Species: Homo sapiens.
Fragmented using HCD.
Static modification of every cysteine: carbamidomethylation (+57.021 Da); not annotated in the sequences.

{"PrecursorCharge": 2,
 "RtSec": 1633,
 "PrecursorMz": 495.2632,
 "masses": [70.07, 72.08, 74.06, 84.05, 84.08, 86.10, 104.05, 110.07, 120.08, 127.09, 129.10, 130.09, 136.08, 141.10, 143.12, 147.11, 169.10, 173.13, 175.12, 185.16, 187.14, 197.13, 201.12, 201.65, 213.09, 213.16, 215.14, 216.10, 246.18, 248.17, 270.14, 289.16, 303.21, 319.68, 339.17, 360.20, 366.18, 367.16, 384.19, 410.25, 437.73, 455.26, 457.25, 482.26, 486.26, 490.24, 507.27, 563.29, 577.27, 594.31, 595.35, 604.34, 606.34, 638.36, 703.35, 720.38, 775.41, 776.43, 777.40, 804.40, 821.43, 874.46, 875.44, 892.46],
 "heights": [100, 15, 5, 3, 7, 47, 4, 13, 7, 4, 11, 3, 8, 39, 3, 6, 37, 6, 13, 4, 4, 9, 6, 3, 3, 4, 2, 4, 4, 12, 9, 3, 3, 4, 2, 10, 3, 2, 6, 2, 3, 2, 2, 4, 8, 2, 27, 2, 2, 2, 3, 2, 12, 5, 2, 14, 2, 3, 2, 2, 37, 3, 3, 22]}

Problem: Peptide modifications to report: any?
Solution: The answer is no.

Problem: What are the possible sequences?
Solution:
* PATNVFANR	almost certain

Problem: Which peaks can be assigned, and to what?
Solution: [(175.12, "y1"), (289.16, "y2"), (360.20, "y3"), (507.27, "y4"), (606.34, "y5"), (720.38, "y6"), (821.43, "y7"), (892.46, "y8"), (169.10, "b2"), (270.14, "b3"), (384.19, "b4"), (490.24, "y4-NH3"), (703.35, "y6-NH3"), (804.40, "y7-NH3"), (874.46, "y8-H2O"), (875.44, "y8-NH3"), (437.73, "y8-H2O^2"), (366.18, "b4-H2O"), (367.16, "b4-NH3"), (141.10, "a2"), (486.26, "p-H2O^2"), (216.10, "TN internal"), (70.07, "imm P"), (72.08, "imm V"), (74.06, "imm T"), (120.08, "imm F")]